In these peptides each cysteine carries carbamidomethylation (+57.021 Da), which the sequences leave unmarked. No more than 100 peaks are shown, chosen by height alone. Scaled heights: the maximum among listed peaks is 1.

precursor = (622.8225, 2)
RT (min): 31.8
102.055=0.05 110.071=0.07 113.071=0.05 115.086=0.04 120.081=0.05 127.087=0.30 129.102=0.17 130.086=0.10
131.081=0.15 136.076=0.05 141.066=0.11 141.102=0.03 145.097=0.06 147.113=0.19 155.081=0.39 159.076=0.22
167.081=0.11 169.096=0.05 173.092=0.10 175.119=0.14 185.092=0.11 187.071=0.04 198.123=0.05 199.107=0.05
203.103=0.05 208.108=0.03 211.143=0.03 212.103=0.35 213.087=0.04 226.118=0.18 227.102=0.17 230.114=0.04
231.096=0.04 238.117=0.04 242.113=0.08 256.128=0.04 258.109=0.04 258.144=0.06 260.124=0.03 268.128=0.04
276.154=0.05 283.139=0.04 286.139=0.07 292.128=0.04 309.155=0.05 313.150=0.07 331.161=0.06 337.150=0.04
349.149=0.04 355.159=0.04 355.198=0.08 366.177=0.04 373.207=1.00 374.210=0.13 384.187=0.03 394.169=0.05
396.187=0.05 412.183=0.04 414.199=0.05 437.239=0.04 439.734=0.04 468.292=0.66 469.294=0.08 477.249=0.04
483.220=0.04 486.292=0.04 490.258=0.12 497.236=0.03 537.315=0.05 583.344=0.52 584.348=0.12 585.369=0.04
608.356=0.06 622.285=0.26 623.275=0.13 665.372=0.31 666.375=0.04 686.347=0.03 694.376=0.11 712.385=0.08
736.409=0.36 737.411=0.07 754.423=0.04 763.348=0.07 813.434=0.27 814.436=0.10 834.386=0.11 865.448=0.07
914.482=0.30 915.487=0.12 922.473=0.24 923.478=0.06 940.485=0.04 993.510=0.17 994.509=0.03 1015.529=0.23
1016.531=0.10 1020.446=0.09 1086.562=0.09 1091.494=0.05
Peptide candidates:
#1 ASATTTEPLPEK	0.99
PTMs: none | Molecular formula: C53H89N13O21 | Precursor error: +0.7 ppm | Matched intensity: 45% | Cleavages seen: 10 of 11 | Protein match: Tumor protein D52 (TPD52, P55327) | Taxon: Homo sapiens | Order taken from the database: A1-S2
Fragment assignments: 373.207: y3, 583.344: y5, 212.103: b3-H2O, 914.482: y8, 813.434: y7, 1015.529: y9, 159.076: b2, 147.113: y1, 129.102: y1-H2O, 131.081: a2, 374.210: y3 13C, 584.348: y5 13C, 915.487: y8 13C, 141.066: b2-H2O, 694.376: y6-H2O, 814.436: y7 13C, 1016.531: y9 13C, 130.086: y1-NH3, 1086.562: y10, 712.385: y6, 355.198: y3-H2O, 242.113: int(SAT-H2O), 313.150: b4-H2O, 258.144: y2-H2O, 331.161: b4, 276.154: y2, 414.199: b5-H2O, 102.055: imm(E), 230.114: b3, 486.292: y4, 437.239: int(EPLP), 260.124: int(SAT)

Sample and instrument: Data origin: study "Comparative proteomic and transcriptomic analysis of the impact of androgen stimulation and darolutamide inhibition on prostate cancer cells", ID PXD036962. Sample from Homo sapiens. The sample: strain: VCaP; material: prostate cancer cell line. Protease: trypsin. Fragment spectra were generated by HCD and measured on Q Exactive Plus.